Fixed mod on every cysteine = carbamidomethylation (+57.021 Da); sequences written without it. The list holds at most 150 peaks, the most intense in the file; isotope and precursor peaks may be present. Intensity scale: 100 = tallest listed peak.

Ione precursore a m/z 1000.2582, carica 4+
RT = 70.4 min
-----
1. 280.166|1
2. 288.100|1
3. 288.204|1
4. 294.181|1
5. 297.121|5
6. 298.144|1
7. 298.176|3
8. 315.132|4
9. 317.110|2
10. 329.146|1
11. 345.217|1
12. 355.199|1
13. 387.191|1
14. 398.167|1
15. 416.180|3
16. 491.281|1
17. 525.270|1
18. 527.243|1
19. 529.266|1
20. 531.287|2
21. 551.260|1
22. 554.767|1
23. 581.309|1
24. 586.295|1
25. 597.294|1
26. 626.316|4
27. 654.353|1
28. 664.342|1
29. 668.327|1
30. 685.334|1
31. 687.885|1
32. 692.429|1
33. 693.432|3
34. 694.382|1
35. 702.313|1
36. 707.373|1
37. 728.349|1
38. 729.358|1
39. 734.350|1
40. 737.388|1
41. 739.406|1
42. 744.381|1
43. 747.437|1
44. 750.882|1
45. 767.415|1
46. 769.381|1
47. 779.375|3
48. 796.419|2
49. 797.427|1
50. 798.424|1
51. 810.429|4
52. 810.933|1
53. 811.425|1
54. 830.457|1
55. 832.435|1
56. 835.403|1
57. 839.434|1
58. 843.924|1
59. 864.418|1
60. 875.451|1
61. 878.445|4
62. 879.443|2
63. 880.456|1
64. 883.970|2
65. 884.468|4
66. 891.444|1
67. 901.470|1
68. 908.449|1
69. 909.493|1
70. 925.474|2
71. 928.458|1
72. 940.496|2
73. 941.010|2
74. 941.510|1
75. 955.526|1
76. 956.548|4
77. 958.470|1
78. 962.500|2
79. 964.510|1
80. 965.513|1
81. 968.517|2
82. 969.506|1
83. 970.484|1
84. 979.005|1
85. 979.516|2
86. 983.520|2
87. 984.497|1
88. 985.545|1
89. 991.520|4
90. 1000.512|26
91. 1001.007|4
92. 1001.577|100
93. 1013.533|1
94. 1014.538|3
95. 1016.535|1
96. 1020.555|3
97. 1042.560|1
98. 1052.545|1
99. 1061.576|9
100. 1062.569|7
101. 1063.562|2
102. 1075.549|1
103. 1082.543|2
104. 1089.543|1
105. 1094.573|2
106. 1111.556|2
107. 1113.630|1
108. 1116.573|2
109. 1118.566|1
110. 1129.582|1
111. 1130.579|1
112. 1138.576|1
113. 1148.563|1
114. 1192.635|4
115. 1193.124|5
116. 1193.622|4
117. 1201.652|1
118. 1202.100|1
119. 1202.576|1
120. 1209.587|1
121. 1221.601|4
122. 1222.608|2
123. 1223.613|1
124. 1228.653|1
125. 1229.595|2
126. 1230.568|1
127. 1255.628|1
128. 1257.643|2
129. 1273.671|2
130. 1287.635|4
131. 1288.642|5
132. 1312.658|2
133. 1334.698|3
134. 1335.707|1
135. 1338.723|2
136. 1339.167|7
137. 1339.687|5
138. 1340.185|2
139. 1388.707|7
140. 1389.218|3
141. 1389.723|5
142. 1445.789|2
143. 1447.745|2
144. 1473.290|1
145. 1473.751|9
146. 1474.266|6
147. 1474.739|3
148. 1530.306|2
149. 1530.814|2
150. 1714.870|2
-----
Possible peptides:
1. EGQPISGGDVIGIVYENELIDSHKIICPPNVYGTVSK 90%
Theoretical neutral mass: 3997.0143 Da
Intensity explained: 14%
Cleavages seen: 15 of 36
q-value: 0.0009
Protein match: H(+)-transporting two-sector ATPase (PTTT1_LOCUS9686, A0A8J9X105)
Position in protein: 22-58
Organism: Phaeodactylum tricornutum
Precursor neutral mass: 3997.004 Da
Labelled peaks:
int PIS-H2O: 280.166
b3-H2O: 297.121
int PIS: 298.176
b3: 315.132
int SGGD: 317.110
int GGDV: 329.146
int PISG: 355.199
y5: 491.281
b5: 525.270
y10²⁺: 531.287
y6: 654.353
y9: 964.510
y9+i: 965.513
y18²⁺: 1014.538
y10: 1061.576
b30³⁺: 1082.543
y31³⁺: 1129.582
y21²⁺: 1192.635
y11: 1221.601
y11+i: 1222.608
y11+2i: 1223.613
y34³⁺: 1228.653
b35³⁺: 1255.628
y12: 1334.698
y12+i: 1335.707
y13: 1447.745
y26²⁺: 1473.290

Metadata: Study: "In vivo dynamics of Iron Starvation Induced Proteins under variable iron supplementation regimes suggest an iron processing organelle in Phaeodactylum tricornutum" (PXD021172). Organism of origin: Phaeodactylum tricornutum. Sample conditions: material: cells. The protein sample was treated with trypsin for digestion. Instrument of acquisition: Q Exactive Plus.